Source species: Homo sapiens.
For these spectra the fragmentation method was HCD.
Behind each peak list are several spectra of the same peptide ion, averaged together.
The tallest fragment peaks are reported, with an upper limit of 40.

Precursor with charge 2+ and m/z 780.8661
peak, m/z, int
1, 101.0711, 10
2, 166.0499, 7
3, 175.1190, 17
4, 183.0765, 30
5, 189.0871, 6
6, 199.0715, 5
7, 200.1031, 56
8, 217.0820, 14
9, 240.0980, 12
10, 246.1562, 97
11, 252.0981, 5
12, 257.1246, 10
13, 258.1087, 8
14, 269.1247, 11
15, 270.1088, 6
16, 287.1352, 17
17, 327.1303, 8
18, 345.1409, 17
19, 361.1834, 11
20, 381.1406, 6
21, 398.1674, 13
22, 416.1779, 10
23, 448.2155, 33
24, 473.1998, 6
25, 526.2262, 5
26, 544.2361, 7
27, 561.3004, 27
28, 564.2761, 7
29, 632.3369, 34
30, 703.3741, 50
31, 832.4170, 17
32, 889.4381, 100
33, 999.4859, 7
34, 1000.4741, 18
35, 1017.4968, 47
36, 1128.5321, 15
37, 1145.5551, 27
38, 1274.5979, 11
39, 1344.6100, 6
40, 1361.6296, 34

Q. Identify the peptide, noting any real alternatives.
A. AQSEQQGEAALSDAR, probability 99%

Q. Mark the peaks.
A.
Imm-Q: 101.0711
y1: 175.1190
b2-NH3: 183.0765
SE-CO internal: 189.0871
SE-H2O internal: 199.0715
b2: 200.1031
SE internal: 217.0820
EQ-H2O internal: 240.0980
y2: 246.1562
QQ internal: 257.1246
EQ internal: 258.1087
b3-H2O: 269.1247
b3-NH3: 270.1088
b3: 287.1352
QSE-H2O internal: 327.1303
QSE internal: 345.1409
y3: 361.1834
b4-H2O: 398.1674
b4: 416.1779
y4: 448.2155
QSEQ internal: 473.1998
b5-H2O: 526.2262
b5: 544.2361
y5: 561.3004
y11-H2O^2: 564.2761
y6: 632.3369
y7: 703.3741
y8: 832.4170
y9: 889.4381
y10-H2O: 999.4859
y10-NH3: 1000.4741
y10: 1017.4968
y11-NH3: 1128.5321
y11: 1145.5551
y12: 1274.5979
y13-NH3: 1344.6100
y13: 1361.6296

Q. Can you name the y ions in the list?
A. y1, y2, y3, y4, y5, y6, y7, y8, y9, y10, y11, y12 and y13.

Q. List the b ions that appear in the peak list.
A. b2, b3, b4 and b5.